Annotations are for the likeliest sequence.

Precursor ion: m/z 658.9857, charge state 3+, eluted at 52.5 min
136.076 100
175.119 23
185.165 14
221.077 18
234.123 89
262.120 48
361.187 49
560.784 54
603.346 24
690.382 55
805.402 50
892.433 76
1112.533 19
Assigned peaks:
136.08,immonium Y
175.12,y1
234.12,a2
262.12,b2
361.19,b3
603.35,y5
690.38,y6
805.40,y7
892.43,y8
1112.53,y10
Rank 1: NFVISNTSGYSN[Deamidated]SSILDR - 0.90
Mods: deamidation on N12; Formula: C84H131N23O32; Precursor mass error: +1.1 ppm; Bonds covered: 8 of 17; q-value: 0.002; Protein: Protein farnesyltransferase/geranylgeranyltransferase type-1 subunit alpha (fnta.S, A9ULW7); Stretches of unproven order: N1-F2, I4-S8, G9-Y10, S14-D17

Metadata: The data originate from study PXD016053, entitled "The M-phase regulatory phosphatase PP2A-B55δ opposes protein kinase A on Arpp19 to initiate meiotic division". The specimen is from Xenopus laevis. Enzymatic digestion was performed using trypsin. MS used: Q Exactive Plus.